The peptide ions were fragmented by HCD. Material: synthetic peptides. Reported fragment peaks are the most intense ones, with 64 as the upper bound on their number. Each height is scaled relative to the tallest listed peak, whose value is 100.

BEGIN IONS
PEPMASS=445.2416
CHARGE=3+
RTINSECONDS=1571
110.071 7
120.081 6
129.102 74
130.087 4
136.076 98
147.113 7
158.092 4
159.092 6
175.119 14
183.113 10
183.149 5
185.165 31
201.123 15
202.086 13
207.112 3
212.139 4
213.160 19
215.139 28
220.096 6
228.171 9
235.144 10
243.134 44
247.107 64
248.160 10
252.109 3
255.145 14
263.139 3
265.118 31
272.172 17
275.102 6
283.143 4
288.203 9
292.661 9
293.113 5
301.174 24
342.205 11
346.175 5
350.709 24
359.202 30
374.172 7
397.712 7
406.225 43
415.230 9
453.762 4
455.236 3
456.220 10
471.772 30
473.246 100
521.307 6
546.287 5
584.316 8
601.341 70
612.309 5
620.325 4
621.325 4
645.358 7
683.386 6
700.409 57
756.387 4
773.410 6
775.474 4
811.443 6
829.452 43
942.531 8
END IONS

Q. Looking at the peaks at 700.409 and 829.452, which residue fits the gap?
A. The interval measures 129.043 and matches glutamate (E), residue mass 129.043.

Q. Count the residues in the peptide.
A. 11 amino acid residues.

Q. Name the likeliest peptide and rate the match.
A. EYVLEVKNSPR
Match confidence: 99%

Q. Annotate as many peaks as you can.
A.
- 136.08: imm. Y
- 158.09: y1-NH3
- 175.12: y1
- 185.17: int. VL-CO
- 213.16: int. VL
- 215.14: int. LE-CO
- 228.17: int. VK
- 235.14: int. YV-CO
- 243.13: int. LE
- 255.15: y2-NH3
- 263.14: int. YV
- 265.12: a2
- 272.17: y2
- 275.10: b2-H2O
- 292.66: y5-NH3(2+)
- 293.11: b2
- 301.17: y5(2+)
- 342.21: int. VLE
- 350.71: y6(2+)
- 359.20: y3
- 374.17: b3-H2O
- 406.23: y7-H2O(2+)
- 415.23: y7(2+)
- 455.24: y4-H2O
- 456.22: y4-NH3
- 471.77: y8(2+)
- 473.25: y4
- 521.31: y9(2+)
- 584.32: y5-NH3
- 601.34: y5
- 683.39: y6-NH3
- 700.41: y6
- 811.44: y7-H2O
- 829.45: y7
- 942.53: y8

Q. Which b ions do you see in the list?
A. b2.